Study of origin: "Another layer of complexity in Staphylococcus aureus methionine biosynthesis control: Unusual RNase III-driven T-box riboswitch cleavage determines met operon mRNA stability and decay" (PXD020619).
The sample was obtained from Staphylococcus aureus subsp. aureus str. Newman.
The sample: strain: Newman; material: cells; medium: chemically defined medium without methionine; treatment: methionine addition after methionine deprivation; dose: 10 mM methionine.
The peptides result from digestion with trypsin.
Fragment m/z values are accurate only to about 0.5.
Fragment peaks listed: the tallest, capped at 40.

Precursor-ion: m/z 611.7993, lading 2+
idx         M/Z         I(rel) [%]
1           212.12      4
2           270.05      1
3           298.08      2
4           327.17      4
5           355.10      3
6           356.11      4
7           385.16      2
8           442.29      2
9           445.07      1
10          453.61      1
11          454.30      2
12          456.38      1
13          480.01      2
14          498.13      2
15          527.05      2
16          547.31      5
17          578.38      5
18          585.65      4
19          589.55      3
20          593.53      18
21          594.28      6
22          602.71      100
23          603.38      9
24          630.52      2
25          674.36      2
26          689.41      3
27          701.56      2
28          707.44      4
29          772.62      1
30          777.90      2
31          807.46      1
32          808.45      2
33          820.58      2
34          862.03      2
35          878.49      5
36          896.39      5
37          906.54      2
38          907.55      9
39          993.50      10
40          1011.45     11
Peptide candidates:
#1 EWSLEK[Label:13C(6)15N(2)]DDGK[Label:13C(6)15N(2)]	0.99
Elemental formula: C40[13C]12H79N9[15N]4O20 | Mass error: -0.6 ppm | Backbone bonds with an ion: 7 of 9 | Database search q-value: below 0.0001 | Species: Staphylococcus aureus | Precursor neutral mass: 1221.584 Da | Order taken from the database: K6-D7, G9-K10
Interpreted peaks: y2 212.12; y3 327.17; b3-H2O 385.16; y9++ 547.31; y5 578.38; precursor-H2O++ 602.71; y6-H2O 689.41; y6 707.44; y7 820.58; b7-H2O 878.49; b7 896.39; y8 907.55; b8-H2O 993.50; b8 1011.45